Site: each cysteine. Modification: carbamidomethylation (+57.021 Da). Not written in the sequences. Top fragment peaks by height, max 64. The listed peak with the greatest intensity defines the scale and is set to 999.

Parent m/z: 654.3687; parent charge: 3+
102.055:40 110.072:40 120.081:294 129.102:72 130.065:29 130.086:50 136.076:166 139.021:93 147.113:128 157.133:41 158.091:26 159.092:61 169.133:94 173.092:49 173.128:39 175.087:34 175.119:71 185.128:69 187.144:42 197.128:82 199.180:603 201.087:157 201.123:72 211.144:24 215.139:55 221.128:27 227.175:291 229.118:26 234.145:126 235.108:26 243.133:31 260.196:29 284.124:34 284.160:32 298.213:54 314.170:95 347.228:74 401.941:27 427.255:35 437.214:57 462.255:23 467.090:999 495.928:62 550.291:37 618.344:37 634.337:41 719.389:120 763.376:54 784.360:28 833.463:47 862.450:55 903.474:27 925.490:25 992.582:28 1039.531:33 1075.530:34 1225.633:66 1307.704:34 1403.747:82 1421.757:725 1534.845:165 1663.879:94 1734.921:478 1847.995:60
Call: no reliable match

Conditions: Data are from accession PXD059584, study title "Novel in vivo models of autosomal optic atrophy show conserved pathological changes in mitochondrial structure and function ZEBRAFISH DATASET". This sample is of Danio rerio origin. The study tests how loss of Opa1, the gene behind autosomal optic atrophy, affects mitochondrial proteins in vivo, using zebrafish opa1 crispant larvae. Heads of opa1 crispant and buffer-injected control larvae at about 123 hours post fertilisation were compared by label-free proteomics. Experimental condition: material: larval heads. Protease: trypsin. Acquired on Q Exactive. The software merged each recognised isotope cluster into one peak at charge 1.